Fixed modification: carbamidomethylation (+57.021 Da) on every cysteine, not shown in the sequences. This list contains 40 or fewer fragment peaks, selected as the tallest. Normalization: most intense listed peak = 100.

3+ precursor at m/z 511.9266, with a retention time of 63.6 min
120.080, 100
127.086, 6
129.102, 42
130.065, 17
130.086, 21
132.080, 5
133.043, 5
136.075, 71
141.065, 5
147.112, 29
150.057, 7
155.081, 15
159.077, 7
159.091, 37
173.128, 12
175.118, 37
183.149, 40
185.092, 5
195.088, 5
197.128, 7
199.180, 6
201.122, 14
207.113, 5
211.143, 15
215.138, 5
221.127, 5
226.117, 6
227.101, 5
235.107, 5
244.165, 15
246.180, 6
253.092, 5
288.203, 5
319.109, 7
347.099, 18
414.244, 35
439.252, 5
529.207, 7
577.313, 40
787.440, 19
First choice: CADLSLSPIYPAAR [0.90]
Elemental formula: C67H108N18O21S; Monoisotopic mass: 1532.7657 Da; Error: -5.0 ppm; Explained intensity: 34%; Cleavages seen: 5 of 13; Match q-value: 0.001; From protein: DNA ligase 1 (Lig1, P37913); Protein positions: 844-857; Organism: Mus musculus
Peak identities: 136.075 = imm Y | 577.313 = y(5) | 175.118 = y(1) | 414.244 = y(4) | 787.440 = y(7) | 347.099 = b(3) | 319.109 = a(3) | 529.207 = b(5)-H2O | 133.043 = a(1)

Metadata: This sample is of Mus musculus origin. Experimental condition: material: male germ cells; fraction: fraction 3. The digest was prepared with trypsin. For these measurements the instrument was Q Exactive HF and fragmentation was done by HCD.